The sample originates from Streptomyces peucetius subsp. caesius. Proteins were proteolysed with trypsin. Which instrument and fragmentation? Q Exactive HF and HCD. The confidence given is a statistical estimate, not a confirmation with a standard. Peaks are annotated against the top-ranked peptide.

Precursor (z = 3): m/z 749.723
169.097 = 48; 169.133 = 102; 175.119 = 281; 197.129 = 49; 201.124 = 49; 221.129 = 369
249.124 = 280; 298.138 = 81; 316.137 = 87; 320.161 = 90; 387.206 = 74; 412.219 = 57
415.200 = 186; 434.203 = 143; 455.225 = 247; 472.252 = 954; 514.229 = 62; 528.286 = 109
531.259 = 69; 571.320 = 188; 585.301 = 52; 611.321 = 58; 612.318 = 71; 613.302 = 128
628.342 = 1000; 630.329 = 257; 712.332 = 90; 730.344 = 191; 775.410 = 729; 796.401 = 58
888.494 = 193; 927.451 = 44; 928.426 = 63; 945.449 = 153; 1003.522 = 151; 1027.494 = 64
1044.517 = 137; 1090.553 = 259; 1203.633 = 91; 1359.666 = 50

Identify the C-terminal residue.
Arginine, R.

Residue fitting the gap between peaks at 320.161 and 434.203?
The residue mass of asparagine (N) is 114.043, which matches the gap of 114.042.

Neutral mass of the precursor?
2246.147 Da, i.e. (m/z − 1.00728) × 3.

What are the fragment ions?
175.119,y1
472.252,y4
571.320,y5
628.342,y6
775.410,y7
888.494,y8
1003.522,y9
1090.553,y10
1203.633,y11
249.124,b2
320.161,b3
434.203,b4
531.259,b5
630.329,b6
945.449,b9
1044.517,b10
1359.666,b13
455.225,y4-NH3
611.321,y6-NH3
514.229,b5-NH3
612.318,b6-H2O
613.302,b6-NH3
796.401,b8-H2O
928.426,b9-NH3
1027.494,b10-NH3
221.129,a2
169.097,int(PA)
169.133,int(PV-CO)
197.129,int(PV)
201.124,int(IS)
298.138,int(PAE)
415.200,int(VPSM)
528.286,int(PSMVI)

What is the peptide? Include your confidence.
TFANPVPSMVISDLFGVPAER (confidence 99%)

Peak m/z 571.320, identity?
The peak at m/z 571.320 is y5: the last 5 residues (VPAER), charge 1+.

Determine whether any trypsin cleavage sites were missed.
There are none.